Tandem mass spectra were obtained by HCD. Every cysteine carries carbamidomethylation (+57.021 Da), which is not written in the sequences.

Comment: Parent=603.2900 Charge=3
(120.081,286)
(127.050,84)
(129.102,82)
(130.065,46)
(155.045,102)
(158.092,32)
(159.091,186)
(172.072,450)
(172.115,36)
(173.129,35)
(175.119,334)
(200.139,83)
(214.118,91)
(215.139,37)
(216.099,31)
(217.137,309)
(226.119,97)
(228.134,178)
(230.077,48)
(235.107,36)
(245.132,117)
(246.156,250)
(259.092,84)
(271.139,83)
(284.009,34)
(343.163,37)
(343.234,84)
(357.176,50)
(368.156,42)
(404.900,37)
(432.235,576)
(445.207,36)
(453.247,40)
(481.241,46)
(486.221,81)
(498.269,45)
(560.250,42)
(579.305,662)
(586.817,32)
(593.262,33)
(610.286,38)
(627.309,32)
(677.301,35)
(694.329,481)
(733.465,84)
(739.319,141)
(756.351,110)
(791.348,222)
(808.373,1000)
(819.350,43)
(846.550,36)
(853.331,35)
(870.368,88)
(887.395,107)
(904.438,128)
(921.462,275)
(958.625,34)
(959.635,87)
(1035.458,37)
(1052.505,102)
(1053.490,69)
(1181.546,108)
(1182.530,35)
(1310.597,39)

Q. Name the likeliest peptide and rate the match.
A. GNVNLEEMLNDFWAR
Assignment confidence: 90%

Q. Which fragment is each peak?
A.
808.373,y6
579.305,y4
432.235,y3
694.329,y5
172.072,b2
175.119,y1
217.137,int(ML-28)
120.081,imm F
921.462,y7
246.156,y2
791.348,y6-17
159.091,imm W
228.134,int(NL)
739.319,b7-17
904.438,y7-17
245.132,int(ML)
756.351,b7
1181.546,y9
887.395,b8
155.045,b2-17
1052.505,y8
214.118,int(NV)
870.368,b8-17
259.092,int(EE)
271.139,b3
200.139,int(NL-28)
486.221,int(NLEE)
357.176,int(NLE)
230.077,int(ND)
481.241,b5-17
498.269,b5
368.156,b4-17
1310.597,y10
610.286,b6-17
343.163,int(LND)
677.301,y5-17
627.309,b6
158.092,y1-17

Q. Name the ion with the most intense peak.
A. m/z 808.373 is due to y6, that is, the last 6 residues (NDFWAR), charge 1+.

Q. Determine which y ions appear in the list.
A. y1, y2, y3, y4, y5, y6, y7, y8, y9 and y10.